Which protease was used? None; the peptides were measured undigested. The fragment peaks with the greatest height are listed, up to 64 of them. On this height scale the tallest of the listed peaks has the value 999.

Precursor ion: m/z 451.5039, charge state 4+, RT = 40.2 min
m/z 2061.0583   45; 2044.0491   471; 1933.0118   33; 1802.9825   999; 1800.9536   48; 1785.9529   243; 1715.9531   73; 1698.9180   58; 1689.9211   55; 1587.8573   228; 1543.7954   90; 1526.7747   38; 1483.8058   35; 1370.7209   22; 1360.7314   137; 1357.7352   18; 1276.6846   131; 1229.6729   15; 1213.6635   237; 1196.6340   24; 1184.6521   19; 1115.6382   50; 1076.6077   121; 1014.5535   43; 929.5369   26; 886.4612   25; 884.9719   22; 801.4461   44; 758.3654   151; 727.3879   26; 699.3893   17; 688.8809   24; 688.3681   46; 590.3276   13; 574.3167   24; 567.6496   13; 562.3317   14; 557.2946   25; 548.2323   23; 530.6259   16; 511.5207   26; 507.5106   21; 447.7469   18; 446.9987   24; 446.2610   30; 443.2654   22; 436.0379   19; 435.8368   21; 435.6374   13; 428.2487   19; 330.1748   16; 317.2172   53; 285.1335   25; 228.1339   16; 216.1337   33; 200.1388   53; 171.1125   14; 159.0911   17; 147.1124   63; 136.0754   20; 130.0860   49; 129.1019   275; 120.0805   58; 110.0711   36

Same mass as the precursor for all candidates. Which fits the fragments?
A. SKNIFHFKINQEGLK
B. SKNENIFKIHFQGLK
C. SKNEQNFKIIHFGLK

Option A, SKNIFHFKINQEGLK. Count the b and y ions that match: 19 for A, 7 for B and 7 for C.

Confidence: almost certain
Identified fragments: 147.1124 (y1); 317.2172 (y3); 446.2610 (y4); 574.3167 (y5); 801.4461 (y7); 929.5369 (y8); 1076.6077 (y9); 1213.6635 (y10); 1360.7314 (y11); 1587.8573 (y13); 1715.9531 (y14); 216.1337 (b2); 330.1748 (b3); 590.3276 (b5); 727.3879 (b6); 1115.6382 (b9); 1229.6729 (b10); 1357.7352 (b11); 1543.7954 (b13); 129.1019 (y1-H2O); 130.0860 (y1-NH3); 428.2487 (y4-H2O); 557.2946 (y5-NH3); 1196.6340 (y10-NH3); 1698.9180 (y14-NH3); 1526.7747 (b13-NH3); 562.3317 (a5); 699.3893 (a6); 446.9987 (prec-H2O^4); 1802.9825 (prec); 110.0711 (Imm-H); 120.0805 (Imm-F)